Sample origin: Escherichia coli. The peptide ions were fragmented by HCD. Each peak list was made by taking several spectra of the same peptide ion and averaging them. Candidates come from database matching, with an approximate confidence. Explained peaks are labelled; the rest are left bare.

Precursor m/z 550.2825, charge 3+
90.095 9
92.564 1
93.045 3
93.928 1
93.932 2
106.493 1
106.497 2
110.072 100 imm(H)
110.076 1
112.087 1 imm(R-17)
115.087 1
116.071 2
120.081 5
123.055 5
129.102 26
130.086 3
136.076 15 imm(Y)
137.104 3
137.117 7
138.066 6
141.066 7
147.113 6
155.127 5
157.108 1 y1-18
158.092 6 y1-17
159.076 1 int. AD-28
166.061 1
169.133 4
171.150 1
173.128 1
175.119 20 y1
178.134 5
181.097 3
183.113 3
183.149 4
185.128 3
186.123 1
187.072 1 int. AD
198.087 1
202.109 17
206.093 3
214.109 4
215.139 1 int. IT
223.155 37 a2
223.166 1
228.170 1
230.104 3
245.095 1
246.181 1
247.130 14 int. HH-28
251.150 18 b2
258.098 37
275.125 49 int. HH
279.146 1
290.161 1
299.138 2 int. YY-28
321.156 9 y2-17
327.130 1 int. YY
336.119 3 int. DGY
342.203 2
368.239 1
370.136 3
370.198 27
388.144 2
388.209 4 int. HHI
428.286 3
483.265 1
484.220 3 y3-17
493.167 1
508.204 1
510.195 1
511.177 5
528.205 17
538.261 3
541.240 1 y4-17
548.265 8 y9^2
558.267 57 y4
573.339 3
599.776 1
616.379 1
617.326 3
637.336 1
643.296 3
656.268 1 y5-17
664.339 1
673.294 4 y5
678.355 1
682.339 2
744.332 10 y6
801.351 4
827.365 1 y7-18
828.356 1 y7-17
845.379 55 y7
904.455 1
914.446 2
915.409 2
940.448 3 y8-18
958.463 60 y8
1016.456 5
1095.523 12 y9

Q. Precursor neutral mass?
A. Evaluating 3 × (m/z − 1.00728) gives 1647.826 Da.

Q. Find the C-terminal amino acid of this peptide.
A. Residue: arginine (R).

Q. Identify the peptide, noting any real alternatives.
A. HLR(+10)HHITADGYYR
Estimated confidence: 99%

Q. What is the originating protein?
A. Large ribosomal subunit protein bL32 (rpmF, P0A7N4), residues 38 to 50.

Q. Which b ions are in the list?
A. b2.

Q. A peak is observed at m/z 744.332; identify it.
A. Ion: y6. m/z: 744.332. Corresponds to the last 6 residues (ADGYYR), charge 1+.